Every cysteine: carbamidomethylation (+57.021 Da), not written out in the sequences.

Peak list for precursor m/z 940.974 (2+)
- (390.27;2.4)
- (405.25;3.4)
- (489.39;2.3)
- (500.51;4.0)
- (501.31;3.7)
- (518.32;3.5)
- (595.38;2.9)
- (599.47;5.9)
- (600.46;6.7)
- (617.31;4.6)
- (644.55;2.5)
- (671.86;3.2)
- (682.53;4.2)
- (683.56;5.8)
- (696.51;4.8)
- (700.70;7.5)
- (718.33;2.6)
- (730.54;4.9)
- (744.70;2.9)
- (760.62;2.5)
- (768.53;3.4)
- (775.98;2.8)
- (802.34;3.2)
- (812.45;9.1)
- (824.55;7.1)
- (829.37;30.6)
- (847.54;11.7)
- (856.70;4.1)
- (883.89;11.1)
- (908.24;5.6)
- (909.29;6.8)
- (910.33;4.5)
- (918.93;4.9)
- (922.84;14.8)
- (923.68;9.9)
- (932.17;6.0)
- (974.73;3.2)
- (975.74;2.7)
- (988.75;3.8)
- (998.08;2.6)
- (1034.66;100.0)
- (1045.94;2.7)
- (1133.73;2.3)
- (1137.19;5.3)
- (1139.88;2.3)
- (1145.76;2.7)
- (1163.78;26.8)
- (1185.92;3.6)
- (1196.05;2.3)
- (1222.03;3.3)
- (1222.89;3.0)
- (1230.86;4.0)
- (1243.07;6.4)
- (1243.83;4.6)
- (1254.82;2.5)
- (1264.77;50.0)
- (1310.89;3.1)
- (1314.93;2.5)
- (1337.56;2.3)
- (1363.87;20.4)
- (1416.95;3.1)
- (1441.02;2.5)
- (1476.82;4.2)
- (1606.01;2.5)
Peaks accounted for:
- b3, 405.25
- b4-18, 500.51
- b4, 518.32
- y4, 595.38
- b5-18, 599.47
- b5-17, 600.46
- y11^2, 682.53
- y5, 696.51
- y6, 824.55
- b7, 847.54
- precursor-18^2, 932.17
- y8, 1034.66
- y9-18, 1145.76
- y9, 1163.78
- y10, 1264.77
- y11, 1363.87
- y12, 1476.82
- y13, 1606.01
Match: QFEIVTEPIQTEQYR (confident)
Modifications: none
Matched intensity: 54%
Cleavages seen: 9 of 14
From protein: Molybdopterin synthase catalytic subunit (moaE, A0A0H3K9Z8)
Residues: 3-17
Organism: Staphylococcus aureus
Precursor neutral mass: 1879.933 Da
Order taken from the database: Q1-F2, P8-I9, E12-R15

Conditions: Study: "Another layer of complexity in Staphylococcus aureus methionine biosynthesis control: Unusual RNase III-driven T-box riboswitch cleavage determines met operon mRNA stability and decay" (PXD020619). Species: Staphylococcus aureus subsp. aureus str. Newman. Digest: trypsin. Expect fragment mass errors of up to 0.5 m/z.